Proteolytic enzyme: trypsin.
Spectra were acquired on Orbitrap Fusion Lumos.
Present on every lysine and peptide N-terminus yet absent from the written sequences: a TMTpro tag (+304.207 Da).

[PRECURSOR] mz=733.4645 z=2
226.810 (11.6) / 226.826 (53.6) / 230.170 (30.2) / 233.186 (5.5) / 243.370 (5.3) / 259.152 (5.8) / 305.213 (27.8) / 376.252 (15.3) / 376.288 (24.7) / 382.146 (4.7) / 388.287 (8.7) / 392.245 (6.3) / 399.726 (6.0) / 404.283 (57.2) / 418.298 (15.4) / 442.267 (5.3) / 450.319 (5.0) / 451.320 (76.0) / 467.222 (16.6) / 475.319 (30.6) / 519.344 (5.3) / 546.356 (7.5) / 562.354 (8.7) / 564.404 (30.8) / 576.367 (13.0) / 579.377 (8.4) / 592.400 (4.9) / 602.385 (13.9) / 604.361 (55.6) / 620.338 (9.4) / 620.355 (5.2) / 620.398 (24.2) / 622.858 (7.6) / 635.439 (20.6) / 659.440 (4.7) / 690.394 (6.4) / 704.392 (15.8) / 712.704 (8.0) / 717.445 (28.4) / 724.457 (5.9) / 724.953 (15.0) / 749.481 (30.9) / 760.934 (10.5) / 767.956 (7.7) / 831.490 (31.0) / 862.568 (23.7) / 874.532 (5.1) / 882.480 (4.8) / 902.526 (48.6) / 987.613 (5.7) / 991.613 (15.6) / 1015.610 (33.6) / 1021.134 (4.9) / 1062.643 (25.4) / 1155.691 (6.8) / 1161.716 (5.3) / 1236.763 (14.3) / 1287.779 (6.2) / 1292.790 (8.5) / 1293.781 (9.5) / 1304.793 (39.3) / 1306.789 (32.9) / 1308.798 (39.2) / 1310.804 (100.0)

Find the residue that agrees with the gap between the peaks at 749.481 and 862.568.
Taking the difference yields 113.087, in agreement with leucine or isoleucine (L/I), residue mass 113.084.

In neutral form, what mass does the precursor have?
Evaluating 2 × (m/z − 1.00728) gives 1464.914 Da.

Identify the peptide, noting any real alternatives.
VAEINALK (prob. 0.99)

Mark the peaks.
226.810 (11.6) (?) / 226.826 (53.6) (?) / 230.170 (30.2) (?) / 233.186 (5.5) (?) / 243.370 (5.3) (?) / 259.152 (5.8) (?) / 305.213 (27.8) (cleaved tag) / 376.252 (15.3) (?) / 376.288 (24.7) (a1) / 382.146 (4.7) (?) / 388.287 (8.7) (?) / 392.245 (6.3) (?) / 399.726 (6.0) (?) / 404.283 (57.2) (b1) / 418.298 (15.4) (?) / 442.267 (5.3) (?) / 450.319 (5.0) (?) / 451.320 (76.0) (y1) / 467.222 (16.6) (?) / 475.319 (30.6) (b2) / 519.344 (5.3) (?) / 546.356 (7.5) (?) / 562.354 (8.7) (?) / 564.404 (30.8) (y2) / 576.367 (13.0) (a3) / 579.377 (8.4) (?) / 592.400 (4.9) (?) / 602.385 (13.9) (?) / 604.361 (55.6) (b3) / 620.338 (9.4) (?) / 620.355 (5.2) (?) / 620.398 (24.2) (?) / 622.858 (7.6) (?) / 635.439 (20.6) (y3) / 659.440 (4.7) (?) / 690.394 (6.4) (?) / 704.392 (15.8) (?) / 712.704 (8.0) (?) / 717.445 (28.4) (b4) / 724.457 (5.9) (precursor-H2O++) / 724.953 (15.0) (precursor-NH3++) / 749.481 (30.9) (y4) / 760.934 (10.5) (?) / 767.956 (7.7) (?) / 831.490 (31.0) (b5) / 862.568 (23.7) (y5) / 874.532 (5.1) (a6) / 882.480 (4.8) (?) / 902.526 (48.6) (b6) / 987.613 (5.7) (a7) / 991.613 (15.6) (y6) / 1015.610 (33.6) (b7) / 1021.134 (4.9) (?) / 1062.643 (25.4) (y7) / 1155.691 (6.8) (?) / 1161.716 (5.3) (?) / 1236.763 (14.3) (?) / 1287.779 (6.2) (?) / 1292.790 (8.5) (?) / 1293.781 (9.5) (?) / 1304.793 (39.3) (?) / 1306.789 (32.9) (?) / 1308.798 (39.2) (?) / 1310.804 (100.0) (?)

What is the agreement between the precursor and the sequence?
Expected m/z 733.4653; deviation -1.1 ppm.